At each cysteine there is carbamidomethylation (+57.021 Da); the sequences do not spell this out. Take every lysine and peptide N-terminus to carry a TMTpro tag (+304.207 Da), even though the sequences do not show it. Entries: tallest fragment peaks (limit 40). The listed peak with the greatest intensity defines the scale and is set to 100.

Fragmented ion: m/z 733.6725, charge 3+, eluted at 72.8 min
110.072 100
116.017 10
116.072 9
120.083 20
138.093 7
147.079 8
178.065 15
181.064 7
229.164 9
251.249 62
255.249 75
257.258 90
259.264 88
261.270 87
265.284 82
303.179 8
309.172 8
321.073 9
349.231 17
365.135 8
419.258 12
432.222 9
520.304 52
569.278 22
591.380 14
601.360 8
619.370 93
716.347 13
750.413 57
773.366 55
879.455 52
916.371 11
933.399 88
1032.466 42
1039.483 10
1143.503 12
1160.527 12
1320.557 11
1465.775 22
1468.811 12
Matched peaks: 303.179 y2+, 432.222 y3+, 569.278 y4+, 716.347 y5+, 773.366 y6+, 933.399 y7+, 1032.466 y8+, 1160.527 y9+, 1320.557 y10+, 419.258 b1+, 520.304 b2+, 619.370 b3+, 750.413 b4+, 879.455 b5+, 1039.483 b6+, 916.371 y7-NH3+, 1143.503 y9-NH3+, 601.360 b3-H2O+, 591.380 a3+, 110.072 imm(H), 120.083 imm(F)
Call: NTVMECQVCGFHEQR, probability 0.99
Modified residues: only the fixed ones
Molecular formula: C84[13C]7H144N26[15N]2O29S3
Precursor mass error: -1.6 ppm
Backbone bonds with an ion: 13 of 14
Organism: Cricetulus griseus
Neutral mass: 2197.996 Da

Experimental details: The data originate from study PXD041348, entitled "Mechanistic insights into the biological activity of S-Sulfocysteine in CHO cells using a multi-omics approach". The sample under study is from Cricetulus griseus. Sample conditions: run type: fraction series; strain: CHO-K1 GS; material: cells; extract: tryptic peptides, high pH reversed-phase fraction; fraction: fraction 2. Protein digestion was performed with trypsin. Run on timsTOF Pro.